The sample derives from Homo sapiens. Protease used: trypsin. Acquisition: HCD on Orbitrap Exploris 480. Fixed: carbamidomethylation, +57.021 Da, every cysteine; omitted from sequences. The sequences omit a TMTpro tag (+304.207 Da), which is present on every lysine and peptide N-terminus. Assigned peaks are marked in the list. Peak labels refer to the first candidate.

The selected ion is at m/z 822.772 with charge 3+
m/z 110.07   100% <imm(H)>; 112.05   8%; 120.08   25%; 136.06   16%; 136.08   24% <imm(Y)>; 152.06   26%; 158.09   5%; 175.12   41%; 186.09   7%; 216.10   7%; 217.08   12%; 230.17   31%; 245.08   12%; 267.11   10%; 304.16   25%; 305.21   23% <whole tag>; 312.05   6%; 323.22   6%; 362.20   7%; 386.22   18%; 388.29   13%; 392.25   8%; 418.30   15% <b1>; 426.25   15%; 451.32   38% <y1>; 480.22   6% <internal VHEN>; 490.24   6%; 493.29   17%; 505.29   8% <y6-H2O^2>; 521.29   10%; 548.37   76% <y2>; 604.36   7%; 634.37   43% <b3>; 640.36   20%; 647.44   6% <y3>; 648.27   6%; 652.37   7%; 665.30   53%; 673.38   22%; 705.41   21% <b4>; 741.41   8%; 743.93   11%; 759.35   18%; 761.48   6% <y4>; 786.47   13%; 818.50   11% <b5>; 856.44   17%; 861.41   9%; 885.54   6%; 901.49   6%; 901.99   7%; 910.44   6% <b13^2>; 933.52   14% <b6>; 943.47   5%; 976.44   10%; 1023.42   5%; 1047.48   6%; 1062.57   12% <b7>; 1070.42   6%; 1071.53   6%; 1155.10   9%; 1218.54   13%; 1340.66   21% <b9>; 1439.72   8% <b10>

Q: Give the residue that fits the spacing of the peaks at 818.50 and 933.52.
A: The gap equals 115.02 and corresponds to aspartate (D), which has a residue mass of 115.03.

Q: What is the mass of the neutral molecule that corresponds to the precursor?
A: 2465.294 Da = 3 × (m/z − 1.00728).

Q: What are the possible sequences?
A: LTDAIDEYDVHENVPK, very high

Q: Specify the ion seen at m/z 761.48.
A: The peak at m/z 761.48 is assigned to y4, which represents the last 4 residues (NVPK), charge 1+.